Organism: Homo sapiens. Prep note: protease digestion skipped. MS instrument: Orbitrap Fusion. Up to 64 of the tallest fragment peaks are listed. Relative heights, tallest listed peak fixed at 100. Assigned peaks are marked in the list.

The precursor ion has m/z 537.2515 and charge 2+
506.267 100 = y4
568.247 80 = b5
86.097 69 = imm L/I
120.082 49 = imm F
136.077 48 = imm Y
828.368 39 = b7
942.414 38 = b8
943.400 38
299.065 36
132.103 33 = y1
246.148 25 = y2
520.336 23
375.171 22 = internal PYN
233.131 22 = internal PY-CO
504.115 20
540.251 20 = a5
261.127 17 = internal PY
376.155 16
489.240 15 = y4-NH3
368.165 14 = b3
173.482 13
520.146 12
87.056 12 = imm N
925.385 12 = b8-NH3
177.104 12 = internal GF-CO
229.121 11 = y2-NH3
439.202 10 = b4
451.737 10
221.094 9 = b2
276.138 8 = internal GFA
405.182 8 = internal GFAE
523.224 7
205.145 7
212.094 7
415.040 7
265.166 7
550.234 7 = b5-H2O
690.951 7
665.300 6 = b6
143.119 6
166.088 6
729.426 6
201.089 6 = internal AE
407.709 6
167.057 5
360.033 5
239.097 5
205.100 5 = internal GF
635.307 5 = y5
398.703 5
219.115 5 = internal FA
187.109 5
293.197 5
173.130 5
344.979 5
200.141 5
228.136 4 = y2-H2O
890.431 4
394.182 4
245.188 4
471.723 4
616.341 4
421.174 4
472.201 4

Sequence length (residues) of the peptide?
9 amino acid residues.

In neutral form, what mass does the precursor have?
The m/z less the proton mass (1.00728), all multiplied by 2, is 1072.488 Da.

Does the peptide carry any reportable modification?
No reportable modification.

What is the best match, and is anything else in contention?
1. YGFAEPYNL: 99%

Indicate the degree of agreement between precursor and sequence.
The deviation from the calculated m/z of 537.2506 is +1.8 ppm.

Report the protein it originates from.
Phosphatidylinositol 3-kinase regulatory subunit gamma (PIK3R3, Q92569), residues 413 to 421; number of other genes with the same peptide: 1.

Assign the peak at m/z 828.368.
The annotation at m/z 828.368 is b7, which stands for the first 7 residues (YGFAEPY), charge 1+.

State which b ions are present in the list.
b2, b3, b4, b5, b6, b7 and b8.